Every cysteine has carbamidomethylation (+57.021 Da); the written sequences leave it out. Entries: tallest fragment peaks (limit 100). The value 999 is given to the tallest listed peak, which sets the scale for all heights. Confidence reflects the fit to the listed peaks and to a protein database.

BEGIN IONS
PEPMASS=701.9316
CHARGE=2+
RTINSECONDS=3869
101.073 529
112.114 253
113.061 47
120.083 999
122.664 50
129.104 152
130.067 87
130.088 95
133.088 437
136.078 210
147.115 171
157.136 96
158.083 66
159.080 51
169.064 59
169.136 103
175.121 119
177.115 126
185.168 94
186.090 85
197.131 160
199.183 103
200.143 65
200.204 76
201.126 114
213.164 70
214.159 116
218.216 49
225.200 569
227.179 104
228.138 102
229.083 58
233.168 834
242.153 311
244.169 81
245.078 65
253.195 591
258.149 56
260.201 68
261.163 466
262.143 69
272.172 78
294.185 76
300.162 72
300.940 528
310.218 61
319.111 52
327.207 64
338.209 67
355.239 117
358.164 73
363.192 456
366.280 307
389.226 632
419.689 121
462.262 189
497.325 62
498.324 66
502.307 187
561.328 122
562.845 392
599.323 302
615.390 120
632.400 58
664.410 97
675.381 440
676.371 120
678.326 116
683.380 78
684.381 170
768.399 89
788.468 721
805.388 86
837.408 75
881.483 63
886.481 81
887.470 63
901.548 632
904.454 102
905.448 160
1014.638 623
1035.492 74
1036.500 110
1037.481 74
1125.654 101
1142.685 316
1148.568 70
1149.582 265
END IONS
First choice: FLQLLLNVVSEK (prob. 99%)
Theoretical neutral mass: 1401.8232 Da; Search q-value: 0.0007; Order not shown by the fragments: F1-L2, S10-E11
Ion assignments: 147.115 y1; 363.192 y3; 462.262 y4; 561.328 y5; 675.381 y6; 788.468 y7; 901.548 y8; 1014.638 y9; 1142.685 y10; 261.163 b2; 389.226 b3; 502.307 b4; 615.390 b5; 129.104 y1-H2O; 130.088 y1-NH3; 258.149 y2-H2O; 1125.654 y10-NH3; 562.845 y10-H2O^2; 233.168 a2; 327.207 LNV internal; 355.239 LQL internal; 101.073 immonium Q; 120.083 immonium F

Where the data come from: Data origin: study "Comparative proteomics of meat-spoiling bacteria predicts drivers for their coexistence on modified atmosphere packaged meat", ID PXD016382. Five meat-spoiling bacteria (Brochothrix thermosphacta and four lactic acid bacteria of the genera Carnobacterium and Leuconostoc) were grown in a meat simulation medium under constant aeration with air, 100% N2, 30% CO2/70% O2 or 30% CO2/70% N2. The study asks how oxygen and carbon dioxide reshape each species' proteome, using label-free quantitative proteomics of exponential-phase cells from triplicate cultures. Sample conditions: material: bacterial cells; medium: meat simulation medium; time: exponential growth phase. Protein cleavage by trypsin. Precursors were fragmented using HCD; instrument: Q Exactive HF-X.